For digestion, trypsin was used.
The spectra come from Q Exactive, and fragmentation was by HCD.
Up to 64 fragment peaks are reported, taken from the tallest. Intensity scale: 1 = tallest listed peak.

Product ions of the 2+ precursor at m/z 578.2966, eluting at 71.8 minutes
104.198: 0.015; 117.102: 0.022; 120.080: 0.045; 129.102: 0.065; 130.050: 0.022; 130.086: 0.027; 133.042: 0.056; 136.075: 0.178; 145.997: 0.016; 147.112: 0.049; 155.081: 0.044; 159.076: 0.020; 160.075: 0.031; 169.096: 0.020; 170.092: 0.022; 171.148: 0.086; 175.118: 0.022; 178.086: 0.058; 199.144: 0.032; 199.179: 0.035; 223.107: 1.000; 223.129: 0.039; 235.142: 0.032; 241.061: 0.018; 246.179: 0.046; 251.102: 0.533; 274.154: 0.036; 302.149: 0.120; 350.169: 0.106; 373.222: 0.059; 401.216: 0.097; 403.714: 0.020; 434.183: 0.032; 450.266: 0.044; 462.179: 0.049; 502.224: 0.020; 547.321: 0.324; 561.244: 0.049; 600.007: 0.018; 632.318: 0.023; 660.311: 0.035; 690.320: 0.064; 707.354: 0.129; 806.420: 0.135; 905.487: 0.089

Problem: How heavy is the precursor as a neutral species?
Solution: Using (m/z − 1.00728) × 2, the mass is 1154.579 Da.

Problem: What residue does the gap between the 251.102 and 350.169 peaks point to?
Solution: Between the peaks lies a gap of 99.067, matching valine (V), for which the residue mass is 99.068.

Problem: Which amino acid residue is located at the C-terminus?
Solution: Lysine [K].

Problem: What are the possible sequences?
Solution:
1. SYVVC(cam)PGFVK (confidence 0.99)

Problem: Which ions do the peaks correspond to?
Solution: 147.112 -> y1; 246.179 -> y2; 450.266 -> y4; 547.321 -> y5; 707.354 -> y6; 806.420 -> y7; 403.714 -> y7 2+; 905.487 -> y8; 251.102 -> b2; 350.169 -> b3; 129.102 -> y1-H2O; 130.086 -> y1-NH3; 690.320 -> y6-NH3; 223.107 -> a2; 155.081 -> int(PG); 171.148 -> int(VV-CO); 199.144 -> int(VV); 302.149 -> int(PGF); 401.216 -> int(PGFV); 462.179 -> int(C(cam)PGF); 120.080 -> immonium F; 133.042 -> immonium C(cam); 136.075 -> immonium Y

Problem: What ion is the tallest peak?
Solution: At m/z 223.107: a2, corresponding to the first 2 residues (SY), charge 1+, minus CO.

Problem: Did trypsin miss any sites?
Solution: Count: 0.